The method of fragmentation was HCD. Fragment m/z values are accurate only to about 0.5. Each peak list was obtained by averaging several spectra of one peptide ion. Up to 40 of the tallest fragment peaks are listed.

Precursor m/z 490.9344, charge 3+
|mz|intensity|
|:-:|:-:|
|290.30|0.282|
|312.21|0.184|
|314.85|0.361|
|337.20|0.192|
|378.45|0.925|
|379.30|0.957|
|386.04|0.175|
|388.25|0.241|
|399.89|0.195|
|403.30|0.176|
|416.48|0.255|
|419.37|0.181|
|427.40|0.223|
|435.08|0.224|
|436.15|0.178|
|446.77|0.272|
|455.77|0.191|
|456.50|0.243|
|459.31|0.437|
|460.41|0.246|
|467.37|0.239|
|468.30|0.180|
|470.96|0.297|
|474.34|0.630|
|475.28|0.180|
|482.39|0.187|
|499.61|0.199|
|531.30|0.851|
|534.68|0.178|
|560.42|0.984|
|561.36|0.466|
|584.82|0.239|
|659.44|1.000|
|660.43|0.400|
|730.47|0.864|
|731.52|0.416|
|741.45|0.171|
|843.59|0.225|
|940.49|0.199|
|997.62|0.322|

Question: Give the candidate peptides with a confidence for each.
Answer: IM[Oxidation]AAAGPLAVTFHR
Confidence: 0.99

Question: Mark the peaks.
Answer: {"y_2": 312.21, "b_7++": 314.85, "b_4": 403.30, "b_10++": 456.50, "y_3": 459.31, "y_8++": 470.96, "b_5": 474.34, "b_5 M+1": 475.28, "y_9++": 499.61, "b_6": 531.30, "y_4": 560.42, "y_4 M+1": 561.36, "y_5": 659.44, "y_5 M+1": 660.43, "y_6": 730.47, "y_6 M+1": 731.52, "b_8": 741.45, "y_7": 843.59, "y_8": 940.49, "y_9": 997.62}

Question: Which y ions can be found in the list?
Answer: y2, y3, y4, y5, y6, y7, y8 and y9.

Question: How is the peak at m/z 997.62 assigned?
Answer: m/z 997.62, ion y_9, the last 9 residues (GPLAVTFHR), charge 1+.